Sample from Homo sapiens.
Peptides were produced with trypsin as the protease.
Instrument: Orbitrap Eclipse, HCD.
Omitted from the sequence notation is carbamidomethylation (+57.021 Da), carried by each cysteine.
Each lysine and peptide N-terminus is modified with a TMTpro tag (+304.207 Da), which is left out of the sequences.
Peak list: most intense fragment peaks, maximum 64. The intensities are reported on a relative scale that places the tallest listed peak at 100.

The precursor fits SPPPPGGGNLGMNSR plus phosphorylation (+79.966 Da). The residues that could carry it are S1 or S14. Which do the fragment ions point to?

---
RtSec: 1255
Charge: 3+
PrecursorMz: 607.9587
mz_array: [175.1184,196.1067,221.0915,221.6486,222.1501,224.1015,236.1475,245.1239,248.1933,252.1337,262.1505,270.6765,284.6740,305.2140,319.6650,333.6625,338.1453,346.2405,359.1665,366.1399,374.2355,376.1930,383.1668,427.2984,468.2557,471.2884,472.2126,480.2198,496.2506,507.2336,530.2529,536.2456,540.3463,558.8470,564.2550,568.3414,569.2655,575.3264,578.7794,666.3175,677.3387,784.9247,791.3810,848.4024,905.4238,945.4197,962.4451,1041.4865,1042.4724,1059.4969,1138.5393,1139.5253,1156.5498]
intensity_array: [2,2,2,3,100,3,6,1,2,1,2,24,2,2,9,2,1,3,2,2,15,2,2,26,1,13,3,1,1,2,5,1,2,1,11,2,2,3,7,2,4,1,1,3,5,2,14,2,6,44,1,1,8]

The modification must be on S1, not on S14, to fit y5 at 564.2550, y10 at 962.4451 and y11 at 1059.4969. The site turns out to be S1: S(ph)PPPPGGGNLGMNSR.

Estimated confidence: 99%
Fragment matches: 175.1184 = y1, 245.1239 = y2-NH3, 252.1337 = int PPG, 262.1505 = y2, 305.2140 = intact tag, 359.1665 = y3-NH3, 376.1930 = y3, 383.1668 = int PGGGN, 471.2884 = b2-H3PO4, 472.2126 = b1, 480.2198 = int PPGGGN, 496.2506 = int PGGGNL, 507.2336 = y4, 530.2529 = y11++, 564.2550 = y5, 568.3414 = b3-H3PO4, 569.2655 = b2, 578.7794 = y12++, 666.3175 = b3, 677.3387 = y6, 791.3810 = y7, 848.4024 = y8, 905.4238 = y9, 945.4197 = y10-NH3, 962.4451 = y10, 1041.4865 = y11-H2O, 1042.4724 = y11-NH3, 1059.4969 = y11, 1138.5393 = y12-H2O, 1139.5253 = y12-NH3, 1156.5498 = y12